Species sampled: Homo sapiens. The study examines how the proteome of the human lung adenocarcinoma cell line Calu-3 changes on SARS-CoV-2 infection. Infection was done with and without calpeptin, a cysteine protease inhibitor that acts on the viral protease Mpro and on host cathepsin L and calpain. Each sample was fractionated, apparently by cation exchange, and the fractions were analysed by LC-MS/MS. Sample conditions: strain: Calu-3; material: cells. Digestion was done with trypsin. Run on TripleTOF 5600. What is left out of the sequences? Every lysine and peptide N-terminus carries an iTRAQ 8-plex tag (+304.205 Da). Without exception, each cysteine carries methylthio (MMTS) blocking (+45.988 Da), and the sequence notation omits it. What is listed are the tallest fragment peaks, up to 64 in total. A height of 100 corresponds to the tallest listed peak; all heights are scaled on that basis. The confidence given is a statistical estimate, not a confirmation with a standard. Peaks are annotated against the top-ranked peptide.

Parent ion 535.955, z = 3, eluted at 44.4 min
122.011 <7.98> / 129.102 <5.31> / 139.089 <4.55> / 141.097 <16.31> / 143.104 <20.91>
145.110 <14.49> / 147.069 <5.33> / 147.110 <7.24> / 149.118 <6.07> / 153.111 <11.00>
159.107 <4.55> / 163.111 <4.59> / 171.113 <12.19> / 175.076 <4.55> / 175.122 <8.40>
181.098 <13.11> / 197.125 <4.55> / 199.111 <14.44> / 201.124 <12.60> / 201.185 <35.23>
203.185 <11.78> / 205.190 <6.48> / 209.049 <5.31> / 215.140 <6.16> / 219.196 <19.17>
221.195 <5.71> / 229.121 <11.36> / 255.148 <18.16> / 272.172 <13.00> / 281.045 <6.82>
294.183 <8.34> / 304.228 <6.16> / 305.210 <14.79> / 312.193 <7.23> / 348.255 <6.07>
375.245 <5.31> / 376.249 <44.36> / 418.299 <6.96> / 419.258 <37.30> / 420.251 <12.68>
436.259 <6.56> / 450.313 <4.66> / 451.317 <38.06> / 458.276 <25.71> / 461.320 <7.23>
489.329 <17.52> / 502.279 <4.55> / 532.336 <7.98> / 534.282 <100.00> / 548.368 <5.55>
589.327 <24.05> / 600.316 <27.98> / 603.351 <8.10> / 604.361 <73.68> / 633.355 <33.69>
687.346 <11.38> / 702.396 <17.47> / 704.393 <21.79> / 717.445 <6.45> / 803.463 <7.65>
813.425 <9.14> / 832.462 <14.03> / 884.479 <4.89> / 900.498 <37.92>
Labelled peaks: 451.32 (y1 +K); 600.32 (y2 +C); 687.35 (y3 +S); 376.25 (b1 +A); 489.33 (b2 +L); 604.36 (b3 +D); 717.45 (b4 +L); 832.46 (b5 +D); 348.26 (a1); 305.21 (intact tag)
Sequences that fit:
1. ALDLDSSCK (prob. 0.99)
Modifications: only the fixed ones
Elemental formula: C53[13C]14H116N16[15N]2O22S2
Matched intensity: 26%
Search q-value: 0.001
Measured neutral mass: 1604.843 Da